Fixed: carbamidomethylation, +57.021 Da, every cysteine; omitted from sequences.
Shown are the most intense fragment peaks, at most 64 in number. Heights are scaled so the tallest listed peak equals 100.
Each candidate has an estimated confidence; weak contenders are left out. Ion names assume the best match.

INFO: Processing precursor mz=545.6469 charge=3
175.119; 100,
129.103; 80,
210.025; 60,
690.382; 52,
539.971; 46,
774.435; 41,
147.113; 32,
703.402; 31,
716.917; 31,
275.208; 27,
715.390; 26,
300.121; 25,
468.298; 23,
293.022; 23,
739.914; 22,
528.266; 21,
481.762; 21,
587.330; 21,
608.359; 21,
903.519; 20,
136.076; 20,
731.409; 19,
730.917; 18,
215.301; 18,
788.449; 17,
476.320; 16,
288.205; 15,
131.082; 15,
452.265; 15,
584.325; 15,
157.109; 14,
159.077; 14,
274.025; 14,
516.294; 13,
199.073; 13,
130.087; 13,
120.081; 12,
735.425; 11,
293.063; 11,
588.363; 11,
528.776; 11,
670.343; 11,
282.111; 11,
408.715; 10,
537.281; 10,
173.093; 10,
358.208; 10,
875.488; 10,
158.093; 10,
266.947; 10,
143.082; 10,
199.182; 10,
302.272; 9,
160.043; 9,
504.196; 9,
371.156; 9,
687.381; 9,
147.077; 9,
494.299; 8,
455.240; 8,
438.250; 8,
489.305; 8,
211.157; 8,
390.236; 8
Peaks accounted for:
- y1 +R, 175.119
- y4 +PPV, 468.298
- y12 2+, 690.382
- y13 2+ +V, 739.914
- b4, 516.294
- b5 +A, 587.330
- b6 +Q, 715.390
- b10 2+, 584.325
- b13 2+ +PPV, 730.917
- y1-H2O, 157.109
- y1-NH3, 158.093
- y6-NH3, 735.425
- y8-NH3, 903.519
- y8-NH3 2+, 452.265
- y13-NH3 2+, 731.409
- precursor-NH3 3+, 539.971
- imm(Y), 136.076
Putative peptide: RVPYAQPAQRPPVR
Assignment confidence: 99%
Not ruled out: none
Mass error: +1.5 ppm
Share of listed intensity explained: 36%
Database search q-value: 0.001
From protein: Amine oxidase domain-containing protein (Esi_0175_0031, D7FN60)
Cleavage: one end was not made by the enzyme

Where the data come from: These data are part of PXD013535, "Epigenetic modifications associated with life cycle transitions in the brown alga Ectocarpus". The sample was sourced from Ectocarpus siliculosus. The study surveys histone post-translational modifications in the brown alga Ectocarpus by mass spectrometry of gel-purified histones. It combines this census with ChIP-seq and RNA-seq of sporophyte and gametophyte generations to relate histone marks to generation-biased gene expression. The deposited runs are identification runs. Protein digestion was performed with trypsin. The peptide ions were fragmented by HCD; the mass spectrometer was Q Exactive HF-X.